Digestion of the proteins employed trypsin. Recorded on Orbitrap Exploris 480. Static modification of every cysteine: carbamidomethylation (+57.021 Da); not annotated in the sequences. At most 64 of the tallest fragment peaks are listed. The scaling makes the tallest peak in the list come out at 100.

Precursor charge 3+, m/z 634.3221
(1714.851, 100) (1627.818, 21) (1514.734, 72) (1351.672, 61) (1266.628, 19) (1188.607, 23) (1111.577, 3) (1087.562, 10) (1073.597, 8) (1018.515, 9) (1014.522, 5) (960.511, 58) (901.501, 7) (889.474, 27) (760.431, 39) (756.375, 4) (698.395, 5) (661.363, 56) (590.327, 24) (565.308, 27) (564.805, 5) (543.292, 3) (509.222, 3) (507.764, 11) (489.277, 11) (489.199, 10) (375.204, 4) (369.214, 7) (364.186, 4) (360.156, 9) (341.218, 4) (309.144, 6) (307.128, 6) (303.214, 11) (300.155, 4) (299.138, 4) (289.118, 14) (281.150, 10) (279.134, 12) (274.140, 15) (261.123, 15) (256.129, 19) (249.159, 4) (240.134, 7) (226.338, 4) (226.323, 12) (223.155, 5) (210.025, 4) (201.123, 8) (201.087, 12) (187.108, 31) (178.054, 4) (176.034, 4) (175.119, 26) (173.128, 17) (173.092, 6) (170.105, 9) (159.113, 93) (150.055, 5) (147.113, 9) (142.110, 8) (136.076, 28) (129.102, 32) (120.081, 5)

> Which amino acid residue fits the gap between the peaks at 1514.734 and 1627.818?
Observed difference: 113.084. Matching residue: leucine or isoleucine (L/I). Residue mass: 113.084.

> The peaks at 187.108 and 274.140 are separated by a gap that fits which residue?
The gap is 87.032, which matches serine (S), residue mass 87.032.

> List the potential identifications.
SVSLYYTGEKGQRQER [99%]

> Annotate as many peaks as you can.
175.119: y1
901.501: y7
1087.562: y9
1188.607: y10
1351.672: y11
1514.734: y12
1627.818: y13
1714.851: y14
187.108: b2
274.140: b3
756.375: y6-NH3
256.129: b3-H2O
369.214: b4-H2O
159.113: a2
173.128: internal-SL-CO
201.123: internal-SL
364.186: internal-SLY
136.076: imm Y

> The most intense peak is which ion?
You are looking at y14 at m/z 1714.851, which corresponds to the last 14 residues (SLYYTGEKGQRQER), charge 1+.

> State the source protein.
Nucleolin (Ncl, P13383), residues 462 to 477; it is shared, with other genes numbering 1.

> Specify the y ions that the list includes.
y1, y7, y9, y10, y11, y12, y13 and y14.